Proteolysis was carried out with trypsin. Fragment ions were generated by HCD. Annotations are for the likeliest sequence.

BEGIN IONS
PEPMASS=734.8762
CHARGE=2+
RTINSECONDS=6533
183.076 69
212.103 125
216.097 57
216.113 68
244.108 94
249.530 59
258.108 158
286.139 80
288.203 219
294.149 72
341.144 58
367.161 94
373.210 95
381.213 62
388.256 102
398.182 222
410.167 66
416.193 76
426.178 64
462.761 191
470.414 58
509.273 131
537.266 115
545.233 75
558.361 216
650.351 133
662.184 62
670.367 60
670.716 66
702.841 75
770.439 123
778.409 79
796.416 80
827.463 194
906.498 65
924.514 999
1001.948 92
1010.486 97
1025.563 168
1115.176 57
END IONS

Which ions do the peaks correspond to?
388.256 y3 +LQK, 558.361 y5 +GI, 770.439 y7 +PD, 827.463 y8 +G, 924.514 y9 +P, 462.761 y9^2, 1025.563 y10 +T, 258.108 b3 +EAG, 545.233 b5 +WT, 906.498 y9-H2O, 183.076 b2-H2O, 426.178 b4-H2O, 216.113 GW-CO internal, 244.108 GW internal, 286.139 DGI internal, 367.161 PGPD internal, 416.193 AGWT internal, 537.266 PGPDGI internal

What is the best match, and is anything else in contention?
EAGWTPGPDGILQK, almost certain